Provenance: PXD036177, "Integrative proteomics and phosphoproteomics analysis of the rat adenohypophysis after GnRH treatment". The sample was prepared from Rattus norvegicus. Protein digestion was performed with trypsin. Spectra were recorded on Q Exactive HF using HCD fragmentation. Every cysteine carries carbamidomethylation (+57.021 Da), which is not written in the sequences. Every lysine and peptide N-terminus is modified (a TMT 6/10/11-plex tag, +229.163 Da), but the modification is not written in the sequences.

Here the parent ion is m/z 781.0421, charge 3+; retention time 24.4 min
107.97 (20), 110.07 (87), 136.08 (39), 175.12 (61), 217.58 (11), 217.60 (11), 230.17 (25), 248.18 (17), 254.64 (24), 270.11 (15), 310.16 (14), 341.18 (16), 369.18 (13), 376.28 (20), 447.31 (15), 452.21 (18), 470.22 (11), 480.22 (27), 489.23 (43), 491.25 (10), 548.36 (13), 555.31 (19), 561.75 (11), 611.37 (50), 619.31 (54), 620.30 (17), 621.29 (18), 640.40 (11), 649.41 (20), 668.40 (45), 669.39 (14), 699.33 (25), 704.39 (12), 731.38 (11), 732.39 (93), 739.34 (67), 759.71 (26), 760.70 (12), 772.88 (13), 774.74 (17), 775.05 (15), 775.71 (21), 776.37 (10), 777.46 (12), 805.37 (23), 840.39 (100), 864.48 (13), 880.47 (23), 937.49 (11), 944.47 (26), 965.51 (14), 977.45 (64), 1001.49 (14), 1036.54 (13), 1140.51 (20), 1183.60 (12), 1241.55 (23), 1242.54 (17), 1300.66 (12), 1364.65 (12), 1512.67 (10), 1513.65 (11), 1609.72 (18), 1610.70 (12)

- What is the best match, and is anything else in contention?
  * NM[Oxidation]QLPN[Deamidated]GVTYHTGTYQDR	0.99

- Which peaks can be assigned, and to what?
  110.07 is immonium H; 136.08 is immonium Y; 175.12 is y_1; 230.17 is intact tag; 270.11 is PN[Deamidated]G internal; 369.18 is PN[Deamidated]GV internal; 470.22 is PN[Deamidated]GVT internal; 480.22 is y_8-H2O^2+; 489.23 is y_8^2+; 491.25 is b_2; 555.31 is b_3-CH4SO; 561.75 is y_9-H2O^2+; 619.31 is b_3; 621.29 is y_10^2+; 668.40 is b_4-CH4SO; 699.33 is y_12^2+; 704.39 is a_4; 732.39 is b_4; 739.34 is y_6; 759.71 is p-CH4SO^3+; 805.37 is y_14^2+; 840.39 is y_7; 880.47 is b_6-CH4SO; 944.47 is b_6; 977.45 is y_8; 1001.49 is b_7; 1140.51 is y_9; 1183.60 is b_9-H2O; 1241.55 is y_10; 1512.67 is y_13; 1609.72 is y_14

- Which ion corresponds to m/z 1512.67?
  The peak at m/z 1512.67 is the ion y_13, which here means the last 13 residues (NGVTYHTGTYQDR), charge 1+.

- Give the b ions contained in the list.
  b2, b3, b4, b6 and b7.

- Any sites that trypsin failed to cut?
  It has none.

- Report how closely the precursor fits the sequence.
  Taking 781.0409 as the calculated m/z, the error equals +1.6 ppm.